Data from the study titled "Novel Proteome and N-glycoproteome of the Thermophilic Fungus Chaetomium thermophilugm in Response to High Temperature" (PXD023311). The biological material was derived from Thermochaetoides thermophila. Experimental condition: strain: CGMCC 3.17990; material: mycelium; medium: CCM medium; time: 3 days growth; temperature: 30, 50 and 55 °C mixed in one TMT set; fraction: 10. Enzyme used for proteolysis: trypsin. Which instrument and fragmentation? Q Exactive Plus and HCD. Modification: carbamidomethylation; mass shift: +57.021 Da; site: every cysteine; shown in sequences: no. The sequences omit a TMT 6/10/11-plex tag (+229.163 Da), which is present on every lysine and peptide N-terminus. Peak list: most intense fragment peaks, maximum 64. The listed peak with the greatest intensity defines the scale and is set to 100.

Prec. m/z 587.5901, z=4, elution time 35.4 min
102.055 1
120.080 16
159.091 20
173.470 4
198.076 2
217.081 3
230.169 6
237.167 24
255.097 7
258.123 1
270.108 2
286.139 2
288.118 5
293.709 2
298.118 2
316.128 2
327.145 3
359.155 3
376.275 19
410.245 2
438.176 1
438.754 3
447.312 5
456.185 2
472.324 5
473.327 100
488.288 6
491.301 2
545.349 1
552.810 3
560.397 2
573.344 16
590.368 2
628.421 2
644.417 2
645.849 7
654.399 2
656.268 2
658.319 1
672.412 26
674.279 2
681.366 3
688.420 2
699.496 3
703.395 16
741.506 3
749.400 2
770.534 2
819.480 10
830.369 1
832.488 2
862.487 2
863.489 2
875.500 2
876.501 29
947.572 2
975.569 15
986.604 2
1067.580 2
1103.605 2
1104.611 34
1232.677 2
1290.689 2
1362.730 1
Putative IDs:
#1 LTEVFGVEWASEAIIPK - highly likely, 90%
Modified residues: only the fixed ones; Error: +3.1 ppm; Share of listed intensity explained: 77%; Bond coverage: 13 of 16; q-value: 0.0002; From protein: Phosphatase PP2A regulatory subunit A/Splicing factor 3B subunit 1-like HEAT repeat domain-containing protein (CTHT_0026380, G0S6I9); Protein positions: 456-472
Peak annotations: 102.055 (imm. E) | 120.080 (imm. F) | 159.091 (imm. W) | 217.081 (internal SE) | 230.169 (tag ion) | 237.167 (y2²⁺) | 258.123 (internal WA) | 270.108 (internal ASE-H2O) | 286.139 (internal GVE) | 288.118 (internal ASE) | 293.709 (y3²⁺) | 298.118 (internal EW-H2O) | 316.128 (internal EW) | 359.155 (internal ASEA) | 376.275 (y1) | 473.327 (y2) | 545.349 (a3) | 573.344 (b3) | 644.417 (a4) | 654.399 (b4-H2O) | 672.412 (b4) | 699.496 (y4) | 770.534 (y5) | 819.480 (b5) | 876.501 (b6) | 947.572 (a7) | 975.569 (b7) | 986.604 (y7) | 1104.611 (b8) | 1290.689 (b9)